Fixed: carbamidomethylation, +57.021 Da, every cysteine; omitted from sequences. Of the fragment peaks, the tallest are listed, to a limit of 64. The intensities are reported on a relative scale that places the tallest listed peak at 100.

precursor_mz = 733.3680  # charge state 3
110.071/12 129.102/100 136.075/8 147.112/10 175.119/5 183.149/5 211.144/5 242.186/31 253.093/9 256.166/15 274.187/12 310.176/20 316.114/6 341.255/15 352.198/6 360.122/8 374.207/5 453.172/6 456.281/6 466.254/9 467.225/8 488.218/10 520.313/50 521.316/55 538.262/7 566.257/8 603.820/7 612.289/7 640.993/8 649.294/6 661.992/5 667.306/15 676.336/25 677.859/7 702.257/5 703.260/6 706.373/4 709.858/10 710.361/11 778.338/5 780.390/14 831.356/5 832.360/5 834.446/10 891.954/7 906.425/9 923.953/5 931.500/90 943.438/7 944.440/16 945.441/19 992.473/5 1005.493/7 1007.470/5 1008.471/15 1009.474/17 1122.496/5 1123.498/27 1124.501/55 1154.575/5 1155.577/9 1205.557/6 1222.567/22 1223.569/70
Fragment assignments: 175.119 y1; 274.187 y2; 834.446 y7; 931.500 y8; 466.254 y8 2+; 603.820 y10 2+; 709.858 y12 2+; 923.953 y16 2+; 661.992 y17 3+; 352.198 b3; 467.225 b4; 538.262 b5; 667.306 b6; 780.390 b7; 992.473 b9; 677.859 y12-CH4SO 2+; 891.954 y16-CH4SO 2+; 649.294 b6-H2O; 316.114 int(DAE); 360.122 int(PDM(ox)); 453.172 int(HDAE); 488.218 int(PDM(ox)K); 110.071 Imm-H; 710.361 y12 2+ 13C
Peptide: LTHDAELPDM(ox)KPGQFVEVR
How sure: high
Mass error: -0.7 ppm; Matched intensity: 28%; Backbone bonds with an ion: 11 of 18; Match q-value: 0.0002

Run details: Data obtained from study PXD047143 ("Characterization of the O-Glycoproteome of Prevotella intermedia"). Sample source (organism): Prevotella intermedia ATCC 25611 = DSM 20706. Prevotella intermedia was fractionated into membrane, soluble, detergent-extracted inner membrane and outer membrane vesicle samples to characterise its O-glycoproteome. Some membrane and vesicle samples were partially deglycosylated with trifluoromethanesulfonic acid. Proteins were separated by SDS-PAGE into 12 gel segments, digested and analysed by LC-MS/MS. For digestion, trypsin was used. Tandem mass spectra were obtained on Orbitrap Fusion Lumos by means of HCD fragmentation.